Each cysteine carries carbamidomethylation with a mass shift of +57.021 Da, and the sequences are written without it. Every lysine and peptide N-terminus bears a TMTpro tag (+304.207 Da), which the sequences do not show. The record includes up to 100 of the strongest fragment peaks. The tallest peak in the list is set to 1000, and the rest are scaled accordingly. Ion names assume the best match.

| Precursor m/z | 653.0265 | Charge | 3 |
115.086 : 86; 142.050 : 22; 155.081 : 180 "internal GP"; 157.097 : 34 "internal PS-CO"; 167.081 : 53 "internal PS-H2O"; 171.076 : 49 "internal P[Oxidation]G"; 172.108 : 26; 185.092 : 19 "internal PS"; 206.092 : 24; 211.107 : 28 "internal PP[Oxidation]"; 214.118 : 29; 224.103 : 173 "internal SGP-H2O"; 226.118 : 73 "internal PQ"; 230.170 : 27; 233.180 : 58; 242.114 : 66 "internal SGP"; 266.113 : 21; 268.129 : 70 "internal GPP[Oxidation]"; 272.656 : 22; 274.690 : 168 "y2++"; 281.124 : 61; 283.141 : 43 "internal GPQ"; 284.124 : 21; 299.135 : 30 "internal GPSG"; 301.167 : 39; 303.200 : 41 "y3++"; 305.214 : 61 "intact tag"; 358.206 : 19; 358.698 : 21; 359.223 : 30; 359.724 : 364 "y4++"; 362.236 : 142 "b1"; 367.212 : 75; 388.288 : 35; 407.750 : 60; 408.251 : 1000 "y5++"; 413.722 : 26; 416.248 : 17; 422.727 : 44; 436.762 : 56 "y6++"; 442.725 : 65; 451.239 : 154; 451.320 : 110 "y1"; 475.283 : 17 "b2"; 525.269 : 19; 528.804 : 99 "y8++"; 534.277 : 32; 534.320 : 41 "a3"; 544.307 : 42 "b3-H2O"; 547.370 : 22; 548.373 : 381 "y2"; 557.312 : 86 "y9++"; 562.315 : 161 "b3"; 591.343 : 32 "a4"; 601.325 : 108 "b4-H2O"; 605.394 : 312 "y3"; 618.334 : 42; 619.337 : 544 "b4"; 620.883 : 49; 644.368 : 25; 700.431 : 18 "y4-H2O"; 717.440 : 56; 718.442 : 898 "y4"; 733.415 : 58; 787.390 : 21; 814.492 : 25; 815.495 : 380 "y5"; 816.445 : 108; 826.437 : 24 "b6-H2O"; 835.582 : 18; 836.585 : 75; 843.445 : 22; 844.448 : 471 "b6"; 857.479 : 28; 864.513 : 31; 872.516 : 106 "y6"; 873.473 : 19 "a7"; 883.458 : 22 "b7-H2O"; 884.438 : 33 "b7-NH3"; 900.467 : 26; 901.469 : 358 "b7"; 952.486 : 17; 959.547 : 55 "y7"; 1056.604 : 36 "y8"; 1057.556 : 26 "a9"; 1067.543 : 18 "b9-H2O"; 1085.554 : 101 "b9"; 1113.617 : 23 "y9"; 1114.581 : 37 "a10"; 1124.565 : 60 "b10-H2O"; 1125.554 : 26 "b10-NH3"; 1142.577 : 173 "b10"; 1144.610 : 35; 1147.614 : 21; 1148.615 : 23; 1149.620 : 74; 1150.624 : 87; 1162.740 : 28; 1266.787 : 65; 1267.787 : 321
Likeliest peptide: GP[Oxidation]SGPQGPSGPP[Oxidation]GPK - fairly confident
Calculated monoisotopic mass: 1956.0562 Da

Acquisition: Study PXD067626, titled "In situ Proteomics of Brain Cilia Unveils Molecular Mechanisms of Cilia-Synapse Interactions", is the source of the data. The analysed material came from Mus musculus. Experimental condition: extract: streptavidin-enriched biotinylated proteins; fraction: fraction 6. Protein cleavage by trypsin. Fragmentation method: HCD.